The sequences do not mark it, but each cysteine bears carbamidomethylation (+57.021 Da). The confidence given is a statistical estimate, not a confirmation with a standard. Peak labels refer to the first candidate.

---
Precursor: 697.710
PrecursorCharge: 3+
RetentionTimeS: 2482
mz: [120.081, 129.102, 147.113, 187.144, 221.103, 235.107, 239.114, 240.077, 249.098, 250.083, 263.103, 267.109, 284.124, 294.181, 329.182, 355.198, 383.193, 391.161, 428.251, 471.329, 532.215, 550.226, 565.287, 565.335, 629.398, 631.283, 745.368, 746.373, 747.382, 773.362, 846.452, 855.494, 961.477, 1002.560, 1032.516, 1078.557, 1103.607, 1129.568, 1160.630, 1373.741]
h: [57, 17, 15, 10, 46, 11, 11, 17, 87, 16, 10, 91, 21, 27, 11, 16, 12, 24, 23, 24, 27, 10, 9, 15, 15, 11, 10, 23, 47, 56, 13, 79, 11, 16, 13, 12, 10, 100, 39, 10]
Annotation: immonium F at 120.081 | y1-H2O at 129.102 | y1 at 147.113 | a2 at 235.107 | b2 at 263.103 | TIN internal at 329.182 | SAPV internal at 355.198 | b3 at 391.161 | y8++ at 428.251 | y4 at 471.329 | y6 at 629.398 | y8 at 855.494 | y9 at 1002.560 | y10 at 1103.607 | y11 at 1160.630 | y13 at 1373.741
Top hit: FDQITINVGTFPESAPVKK
Confidence: 0.99
Modified residues: none; Formula: C96H151N23O29; Calculated mass: 2090.1048 Da; Share of listed intensity explained: 35%; Backbone bonds with an ion: 10 of 18; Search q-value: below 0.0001; Precursor neutral mass: 2090.108 Da; Residues whose order the peaks leave open: F1-D2, I4-I6, N7-V8, P12-E13, S14-A15, P16-K18

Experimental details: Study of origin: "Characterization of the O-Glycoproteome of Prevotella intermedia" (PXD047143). Species sampled: Prevotella intermedia ATCC 25611 = DSM 20706. Conditions of this sample: strain: ATCC 25611. The enzyme used for digestion was trypsin. These spectra were measured on Orbitrap Fusion Lumos.